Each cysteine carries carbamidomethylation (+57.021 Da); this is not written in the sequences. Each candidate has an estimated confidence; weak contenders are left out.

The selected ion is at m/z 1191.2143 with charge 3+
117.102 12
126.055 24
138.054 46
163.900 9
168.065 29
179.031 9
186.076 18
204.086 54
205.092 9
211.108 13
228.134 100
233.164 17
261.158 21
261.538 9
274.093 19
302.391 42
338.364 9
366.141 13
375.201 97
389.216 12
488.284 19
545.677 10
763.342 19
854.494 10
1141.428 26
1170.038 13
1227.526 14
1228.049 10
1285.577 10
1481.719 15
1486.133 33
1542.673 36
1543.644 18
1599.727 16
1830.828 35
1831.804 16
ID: VQFILGTEDDDEEHLPHDLFTELDEICWR
Chance of being right: 0.45
Not ruled out: VQFILGTEDDDEEHIPHDLFTELDEICWR [0.45]
Annotation (first sequence):
b2-NH3: 211.108
b2: 228.134
int FI-CO: 233.164
int FI: 261.158
b3: 375.201
int QFI: 389.216
b4: 488.284
y18++: 1170.038
y24++: 1486.133
y25++: 1542.673
y14: 1830.828
y14 13C: 1831.804

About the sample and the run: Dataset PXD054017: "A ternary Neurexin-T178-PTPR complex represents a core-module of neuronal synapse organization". Species listed for the study: Mus musculus and Rattus norvegicus. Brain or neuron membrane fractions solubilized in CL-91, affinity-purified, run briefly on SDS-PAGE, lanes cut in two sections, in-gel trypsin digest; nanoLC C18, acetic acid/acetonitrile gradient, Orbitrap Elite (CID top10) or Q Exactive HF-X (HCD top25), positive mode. Recorded for this sample: material: brain membrane fraction; treatment: none (input membranes); method: Q Exactive HF-X, HCD top25. Proteolysis was carried out with trypsin. Spectra were acquired by HCD fragmentation.